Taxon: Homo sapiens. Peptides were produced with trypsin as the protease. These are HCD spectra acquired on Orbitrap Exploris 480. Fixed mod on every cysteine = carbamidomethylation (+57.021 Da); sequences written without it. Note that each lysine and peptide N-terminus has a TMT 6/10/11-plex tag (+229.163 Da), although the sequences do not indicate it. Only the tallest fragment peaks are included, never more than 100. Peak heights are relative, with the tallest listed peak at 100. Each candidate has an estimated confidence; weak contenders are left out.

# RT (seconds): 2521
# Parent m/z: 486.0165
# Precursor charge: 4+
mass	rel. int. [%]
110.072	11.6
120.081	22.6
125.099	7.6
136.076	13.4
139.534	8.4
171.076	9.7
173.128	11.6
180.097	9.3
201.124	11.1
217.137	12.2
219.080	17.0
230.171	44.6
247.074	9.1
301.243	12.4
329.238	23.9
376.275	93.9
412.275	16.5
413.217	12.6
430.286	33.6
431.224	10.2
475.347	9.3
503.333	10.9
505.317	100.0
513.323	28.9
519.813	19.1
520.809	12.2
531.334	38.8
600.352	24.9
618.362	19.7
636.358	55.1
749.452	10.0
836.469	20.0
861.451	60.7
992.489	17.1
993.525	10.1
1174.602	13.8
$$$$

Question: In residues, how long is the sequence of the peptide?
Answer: Its length is 13 residues.

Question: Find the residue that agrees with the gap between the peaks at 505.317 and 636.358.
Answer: Subtraction gives 131.041, which matches the residue mass of methionine (M) (131.040).

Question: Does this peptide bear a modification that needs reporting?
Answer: None.

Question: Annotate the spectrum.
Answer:
y1 +K 376.275
y2 +E 505.317
y3 +M 636.358
y5 +SI 836.469
b1 +V 329.238
b2 +T 430.286
b3 +T 531.334
b4 +S 618.362
b6 +QD 861.451
b7 +M 992.489
b2-H2O 412.275
b3-H2O 513.323
b4-H2O 600.352
b9-H2O 1174.602
a1 301.243
a3 503.333
int LS-CO 173.128
int LS 201.124
int DM-CO 219.080
int DM 247.074
tag ion 230.171

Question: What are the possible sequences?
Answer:
1. VTTSQDMLSIMEK: very strong

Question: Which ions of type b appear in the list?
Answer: b1, b2, b3, b4, b6 and b7.